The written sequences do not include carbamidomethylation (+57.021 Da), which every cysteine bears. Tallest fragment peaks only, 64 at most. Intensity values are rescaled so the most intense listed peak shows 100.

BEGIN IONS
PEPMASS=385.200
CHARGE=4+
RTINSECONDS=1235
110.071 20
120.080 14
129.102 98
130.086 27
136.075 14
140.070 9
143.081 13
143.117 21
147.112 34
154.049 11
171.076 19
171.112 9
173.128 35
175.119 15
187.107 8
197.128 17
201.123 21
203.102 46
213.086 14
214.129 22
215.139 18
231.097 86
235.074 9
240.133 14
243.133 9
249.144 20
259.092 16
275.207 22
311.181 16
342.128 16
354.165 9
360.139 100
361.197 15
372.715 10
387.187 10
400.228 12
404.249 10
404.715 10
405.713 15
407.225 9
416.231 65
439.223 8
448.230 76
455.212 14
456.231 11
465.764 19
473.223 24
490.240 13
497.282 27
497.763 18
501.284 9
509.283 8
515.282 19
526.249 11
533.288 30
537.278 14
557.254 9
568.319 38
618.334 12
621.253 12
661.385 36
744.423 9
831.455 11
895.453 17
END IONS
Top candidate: TEELAVSM[+15.9949]KEEKK (prob. 0.99)
Molecular formula: C64H112N16O25S; Calculated mass: 1536.7705 Da; Matched intensity: 66%; Cleavages seen: 11 of 12; Protein: Neurofilament medium polypeptide (NEFM, P07197); Protein positions: 477-489; Taxon: Homo sapiens; Neutral mass: 1536.771 Da; Residues the ladder does not order: T1-E2
Peak identities: 147.11: y1 | 275.21: y2 | 404.25: y3 | 533.29: y4 | 661.39: y5 | 404.72: y6 2+ | 895.45: y7 | 448.23: y7 2+ | 497.76: y8 2+ | 231.10: b2 | 360.14: b3 | 473.22: b4 | 129.10: y1-H2O | 130.09: y1-NH3 | 515.28: y4-H2O | 744.42: y6-CH4SO | 372.72: y6-CH4SO 2+ | 831.46: y7-CH4SO | 416.23: y7-CH4SO 2+ | 439.22: y7-H2O 2+ | 465.76: y8-CH4SO 2+ | 213.09: b2-H2O | 342.13: b3-H2O | 455.21: b4-H2O | 526.25: b5-H2O | 203.10: a2 | 143.12: int. AV-CO | 171.11: int. AV | 187.11: int. VS | 215.14: int. EL-CO | 235.07: int. SM[+15.9949] | 243.13: int. EL | 259.09: int. EE | 387.19: int. KEE

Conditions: This one is from Homo sapiens. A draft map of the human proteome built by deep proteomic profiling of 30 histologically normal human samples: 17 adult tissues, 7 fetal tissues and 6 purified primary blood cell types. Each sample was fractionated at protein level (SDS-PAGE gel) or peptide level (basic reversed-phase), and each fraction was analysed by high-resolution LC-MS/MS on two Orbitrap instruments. Conditions of this sample: clinical group: histologically normal; time: adult; material: frontal cortex; extract: basic reversed-phase peptide fractionation; method: basic reversed-phase fractionation, LTQ Orbitrap Elite; fraction: 07. The method of fragmentation was HCD.